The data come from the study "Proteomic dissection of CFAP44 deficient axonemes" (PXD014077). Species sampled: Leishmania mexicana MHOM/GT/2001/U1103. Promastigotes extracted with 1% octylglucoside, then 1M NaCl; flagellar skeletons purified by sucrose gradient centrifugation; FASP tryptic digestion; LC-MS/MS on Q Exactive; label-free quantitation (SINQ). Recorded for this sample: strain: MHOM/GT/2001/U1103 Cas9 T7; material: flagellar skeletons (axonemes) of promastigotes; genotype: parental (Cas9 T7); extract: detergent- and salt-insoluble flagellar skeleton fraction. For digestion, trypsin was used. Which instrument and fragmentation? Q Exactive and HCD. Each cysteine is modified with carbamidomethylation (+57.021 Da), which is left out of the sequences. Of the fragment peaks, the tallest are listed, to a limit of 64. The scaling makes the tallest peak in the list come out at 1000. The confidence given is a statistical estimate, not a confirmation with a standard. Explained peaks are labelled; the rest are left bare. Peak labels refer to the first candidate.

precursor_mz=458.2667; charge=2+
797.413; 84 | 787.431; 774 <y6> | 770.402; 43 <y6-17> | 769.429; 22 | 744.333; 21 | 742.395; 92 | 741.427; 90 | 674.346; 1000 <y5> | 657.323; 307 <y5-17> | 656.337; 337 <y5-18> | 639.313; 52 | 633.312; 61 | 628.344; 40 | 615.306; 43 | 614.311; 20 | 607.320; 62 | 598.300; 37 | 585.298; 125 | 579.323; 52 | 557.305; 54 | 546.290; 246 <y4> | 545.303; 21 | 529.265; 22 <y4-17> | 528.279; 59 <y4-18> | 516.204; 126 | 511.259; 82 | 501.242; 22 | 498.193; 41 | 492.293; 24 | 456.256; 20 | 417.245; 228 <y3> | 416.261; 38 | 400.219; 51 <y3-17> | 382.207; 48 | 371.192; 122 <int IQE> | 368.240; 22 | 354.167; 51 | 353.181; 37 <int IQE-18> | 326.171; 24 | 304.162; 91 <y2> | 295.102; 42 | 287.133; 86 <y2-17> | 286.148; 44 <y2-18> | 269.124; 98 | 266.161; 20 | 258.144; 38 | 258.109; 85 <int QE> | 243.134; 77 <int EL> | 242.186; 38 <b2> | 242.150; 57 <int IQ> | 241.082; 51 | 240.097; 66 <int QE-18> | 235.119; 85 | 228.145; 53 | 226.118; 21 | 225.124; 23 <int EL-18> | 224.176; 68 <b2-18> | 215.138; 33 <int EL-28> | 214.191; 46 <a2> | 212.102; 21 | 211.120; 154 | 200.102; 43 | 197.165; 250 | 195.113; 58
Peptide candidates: {"KIQELER": "firm, 99%"}
Modified residues: none
Formula: C39H70N12O13
Share of listed intensity explained: 63%
Cleavages seen: 5 of 6
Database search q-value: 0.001
From protein: Paraflagellar rod protein 2C (LMXM_16_1430, E9AQV6)
Precursor neutral mass: 914.519 Da
Residues the ladder does not order: E6-R7